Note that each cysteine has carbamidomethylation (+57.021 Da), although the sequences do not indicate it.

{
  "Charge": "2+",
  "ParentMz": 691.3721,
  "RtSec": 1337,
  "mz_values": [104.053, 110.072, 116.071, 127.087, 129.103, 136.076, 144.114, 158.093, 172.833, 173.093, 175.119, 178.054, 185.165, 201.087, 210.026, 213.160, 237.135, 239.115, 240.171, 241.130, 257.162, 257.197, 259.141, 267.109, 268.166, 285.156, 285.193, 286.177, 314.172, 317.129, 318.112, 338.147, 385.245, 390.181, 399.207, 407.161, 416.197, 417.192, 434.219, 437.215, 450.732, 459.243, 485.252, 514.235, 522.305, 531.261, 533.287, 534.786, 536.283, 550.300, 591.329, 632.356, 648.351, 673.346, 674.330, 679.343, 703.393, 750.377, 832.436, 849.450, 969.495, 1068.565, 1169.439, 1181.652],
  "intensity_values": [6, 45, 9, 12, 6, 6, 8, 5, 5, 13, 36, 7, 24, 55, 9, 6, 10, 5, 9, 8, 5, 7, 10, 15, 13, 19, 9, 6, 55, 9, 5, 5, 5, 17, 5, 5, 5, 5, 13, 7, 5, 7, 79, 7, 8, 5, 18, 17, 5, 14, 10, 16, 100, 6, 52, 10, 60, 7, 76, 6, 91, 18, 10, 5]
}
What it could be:
1) AELVHEAVVMQR: 99%
Molecular formula: C59H100N18O18S | Calculated mass: 1380.7184 Da | Precursor mass error: +8.2 ppm | Share of listed intensity explained: 66% | Bond coverage: 9 of 11 | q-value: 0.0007 | From protein: Large ribosomal subunit protein uL4 (rplD, A0A0S4KQI6) | Organism: Candidatus Nitrospira | Precursor neutral mass: 1380.730 Da | Order not fixed by the main ion series: A1-E2, M10-Q11
Identified fragments:
imm M	104.053
imm H	110.072
y1-17	158.093
a2	173.093
y1	175.119
int LV-28	185.165
b2	201.087
int LV	213.160
int VH	237.135
int HE-28	239.115
int HE	267.109
a3	286.177
b3	314.172
int HEA	338.147
y3-17	417.192
y3	434.219
int VHEA	437.215
y8(2+)	485.252
a5	522.305
y4	533.287
y9(2+)	534.786
b5	550.300
y10(2+)	591.329
y5	632.356
b6	679.343
y6	703.393
b7	750.377
y7	832.436
b8	849.450
y8	969.495
y9	1068.565
y10	1181.652

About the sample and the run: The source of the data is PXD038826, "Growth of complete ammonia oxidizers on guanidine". The sample was taken from Candidatus Nitrospira inopinata. Enzymatic digestion was performed using trypsin. Peptides were fragmented with HCD and the spectra were recorded on Q Exactive HF.